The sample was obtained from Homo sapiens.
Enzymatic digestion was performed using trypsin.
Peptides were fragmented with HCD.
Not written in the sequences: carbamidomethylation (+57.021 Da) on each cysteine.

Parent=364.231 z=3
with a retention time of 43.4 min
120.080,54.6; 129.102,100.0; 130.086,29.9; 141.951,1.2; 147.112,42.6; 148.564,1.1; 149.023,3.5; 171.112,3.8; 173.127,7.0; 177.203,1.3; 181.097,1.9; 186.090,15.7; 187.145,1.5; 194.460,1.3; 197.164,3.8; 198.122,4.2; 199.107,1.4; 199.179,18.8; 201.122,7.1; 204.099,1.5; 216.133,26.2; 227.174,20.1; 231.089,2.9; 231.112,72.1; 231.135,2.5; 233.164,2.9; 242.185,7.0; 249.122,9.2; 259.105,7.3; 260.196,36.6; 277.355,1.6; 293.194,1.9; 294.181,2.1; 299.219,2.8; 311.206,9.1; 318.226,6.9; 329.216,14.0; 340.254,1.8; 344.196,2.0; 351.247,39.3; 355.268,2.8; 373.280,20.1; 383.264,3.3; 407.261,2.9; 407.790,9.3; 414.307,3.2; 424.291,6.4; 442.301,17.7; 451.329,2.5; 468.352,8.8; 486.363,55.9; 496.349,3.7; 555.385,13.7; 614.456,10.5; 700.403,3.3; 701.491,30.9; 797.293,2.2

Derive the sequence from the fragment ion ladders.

The neutral mass of the precursor (m/z 364.231, 3+) is 1089.671 Da.

y ions in order from the C-terminus, measured from water plus a proton (19.018):
y1 147.112: +128.094 = K
y2 260.196: +113.084 = L/I
y3 373.280: +113.084 = L/I
y4 486.363: +113.083 = L/I
y5 614.456: +128.093 = K
y6 701.491: +87.035 = S
From the last y ion to the intact peptide (MH+): 389.19 = a gap, left open

Putting the steps together: <389.19>SKLLLK. This is not a full sequence. L = Leu or Ile.

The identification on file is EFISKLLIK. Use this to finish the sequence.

- EFI: calculated 389.195, observed 389.19
The peptide's calculated mass is 1089.680 Da.

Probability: 99%
Peak annotations:
120.080 immonium F
129.102 y1-H2O
130.086 y1-NH3
147.112 y1
173.127 int(IS-CO)
187.145 y3++
198.122 int(SK-H2O)
199.179 int(LL-CO)
201.122 int(IS)
216.133 int(SK)
227.174 int(LL)
242.185 y2-H2O
249.122 a2
259.105 b2-H2O
260.196 y2
299.219 y5-NH3++
311.206 int(ISK-H2O)
329.216 int(ISK)
351.247 y6++
355.268 y3-H2O
373.280 y3
407.790 y7++
442.301 int(ISKL)
468.352 y4-H2O
486.363 y4
614.456 y5
700.403 b6-H2O
701.491 y6